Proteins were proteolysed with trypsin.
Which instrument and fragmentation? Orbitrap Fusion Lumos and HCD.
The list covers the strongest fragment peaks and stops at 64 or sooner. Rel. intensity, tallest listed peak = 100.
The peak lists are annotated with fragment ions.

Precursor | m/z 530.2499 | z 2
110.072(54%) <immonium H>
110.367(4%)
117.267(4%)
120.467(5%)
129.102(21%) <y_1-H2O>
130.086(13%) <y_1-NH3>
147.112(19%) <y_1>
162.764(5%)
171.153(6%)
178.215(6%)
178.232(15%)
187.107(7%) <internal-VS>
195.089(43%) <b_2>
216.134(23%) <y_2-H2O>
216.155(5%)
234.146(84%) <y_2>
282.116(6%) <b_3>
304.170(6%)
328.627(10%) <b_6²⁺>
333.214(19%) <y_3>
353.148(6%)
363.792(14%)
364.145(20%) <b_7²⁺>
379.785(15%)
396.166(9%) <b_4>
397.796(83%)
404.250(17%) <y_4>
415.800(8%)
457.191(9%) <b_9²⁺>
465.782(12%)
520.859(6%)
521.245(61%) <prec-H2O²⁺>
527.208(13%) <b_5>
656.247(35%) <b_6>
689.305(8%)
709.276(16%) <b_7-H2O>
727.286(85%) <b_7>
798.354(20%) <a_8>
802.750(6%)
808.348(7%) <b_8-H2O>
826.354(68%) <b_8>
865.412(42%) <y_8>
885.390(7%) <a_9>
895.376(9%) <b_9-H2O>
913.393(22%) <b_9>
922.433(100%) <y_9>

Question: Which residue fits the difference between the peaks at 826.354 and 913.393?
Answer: A gap of 87.039 fits serine (S), residue mass 87.032.

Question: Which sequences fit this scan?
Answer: {"HGSNMEAVSK": "99%"}

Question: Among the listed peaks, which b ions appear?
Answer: b2, b3, b4, b5, b6, b7, b8 and b9.

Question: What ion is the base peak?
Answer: The peak at m/z 922.433 is the ion y_9, which here means the last 9 residues (GSNMEAVSK), charge 1+.